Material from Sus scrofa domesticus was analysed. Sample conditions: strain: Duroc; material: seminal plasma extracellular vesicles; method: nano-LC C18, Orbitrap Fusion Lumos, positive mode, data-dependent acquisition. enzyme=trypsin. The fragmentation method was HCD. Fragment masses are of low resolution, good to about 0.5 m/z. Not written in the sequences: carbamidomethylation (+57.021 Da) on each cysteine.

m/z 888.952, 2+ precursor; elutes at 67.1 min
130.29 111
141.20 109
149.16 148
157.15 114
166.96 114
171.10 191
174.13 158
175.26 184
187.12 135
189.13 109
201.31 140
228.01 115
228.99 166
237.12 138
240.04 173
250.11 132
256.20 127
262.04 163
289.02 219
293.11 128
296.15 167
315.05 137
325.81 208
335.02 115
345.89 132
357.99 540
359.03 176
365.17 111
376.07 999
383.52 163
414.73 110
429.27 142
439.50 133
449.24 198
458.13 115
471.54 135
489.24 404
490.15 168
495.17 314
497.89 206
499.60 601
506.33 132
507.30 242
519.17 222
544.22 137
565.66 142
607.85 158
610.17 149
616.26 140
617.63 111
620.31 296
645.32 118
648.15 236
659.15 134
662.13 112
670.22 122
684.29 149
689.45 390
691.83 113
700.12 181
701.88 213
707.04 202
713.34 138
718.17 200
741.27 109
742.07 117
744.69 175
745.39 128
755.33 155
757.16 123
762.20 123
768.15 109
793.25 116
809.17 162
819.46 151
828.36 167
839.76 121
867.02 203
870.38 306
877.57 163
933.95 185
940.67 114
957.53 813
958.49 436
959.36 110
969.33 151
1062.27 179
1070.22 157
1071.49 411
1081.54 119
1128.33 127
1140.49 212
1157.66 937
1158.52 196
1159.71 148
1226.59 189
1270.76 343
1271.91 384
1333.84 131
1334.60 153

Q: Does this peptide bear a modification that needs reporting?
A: Affirmative: acetylation on the N-terminus.

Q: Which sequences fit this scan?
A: (+42.01)-MDSMLSLSLEEPVKR
Confidence: 99%
Also possible: n/a

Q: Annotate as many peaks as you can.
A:
ion	m/z
y1-H2O	157.15
b1	174.13
y1	175.26
b2	289.02
b3-H2O	357.99
b3-H2O 13C	359.03
b3	376.07
b4-H2O	489.24
b4-H2O 13C	490.15
y4	499.60
b4	507.30
b5	620.31
b6-H2O	689.45
y7	870.38
y8	957.53
y8 13C	958.49
y10	1157.66
y10 13C	1158.52
y11	1270.76

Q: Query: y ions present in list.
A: y1, y4, y7, y8, y10 and y11.